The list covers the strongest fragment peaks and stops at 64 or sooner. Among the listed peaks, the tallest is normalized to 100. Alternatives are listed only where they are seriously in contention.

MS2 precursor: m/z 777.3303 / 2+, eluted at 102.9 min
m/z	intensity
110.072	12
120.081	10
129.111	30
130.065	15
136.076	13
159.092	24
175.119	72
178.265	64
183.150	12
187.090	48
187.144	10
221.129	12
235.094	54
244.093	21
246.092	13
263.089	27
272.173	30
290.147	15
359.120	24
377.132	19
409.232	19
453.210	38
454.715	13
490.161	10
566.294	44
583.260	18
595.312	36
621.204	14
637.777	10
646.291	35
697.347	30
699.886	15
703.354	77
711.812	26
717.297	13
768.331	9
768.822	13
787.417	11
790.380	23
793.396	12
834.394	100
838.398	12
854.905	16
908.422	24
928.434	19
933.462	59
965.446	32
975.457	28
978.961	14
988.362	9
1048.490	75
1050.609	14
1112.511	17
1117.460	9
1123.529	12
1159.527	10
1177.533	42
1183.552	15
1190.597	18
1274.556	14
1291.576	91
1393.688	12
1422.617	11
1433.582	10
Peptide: MMNEDVMHLYDR
Confidence: very high, 99%
Mods: none
Monoisotopic mass: 1552.6473 Da
Mass error: -0.8 ppm
Explained intensity: 58%
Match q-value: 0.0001
Protein: Hypothetical conserved protein (RHE_CH00813, Q2KC12)
Residues: 184-195
Taxon: Rhizobium etli
Stretches of unproven order: none
What each peak is:
* 110.072 = imm. H
* 136.076 = imm. Y
* 175.119 = y1
* 235.094 = a2
* 244.093 = int NE
* 246.092 = int MN
* 263.089 = b2
* 290.147 = y2
* 359.120 = b3-H2O
* 377.132 = b3
* 453.210 = y3
* 490.161 = int MNED
* 566.294 = y4
* 621.204 = b5
* 637.777 = y10-NH3^2
* 646.291 = y10^2
* 703.354 = y5
* 711.812 = y11^2
* 768.331 = prec-H2O^2
* 768.822 = prec-NH3^2
* 834.394 = y6
* 933.462 = y7
* 988.362 = b8
* 1048.490 = y8
* 1159.527 = y9-H2O
* 1177.533 = y9
* 1274.556 = y10-NH3
* 1291.576 = y10
* 1422.617 = y11

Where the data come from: Species sampled: Rhizobium etli CFN 42. Experimental condition: strain: CFN42; material: free-living cells; setting: free-living culture; time: 6 h growth; medium: minimal medium with ammonium chloride and succinate. The digestion used trypsin. Spectra from LTQ, fragmentation method HCD.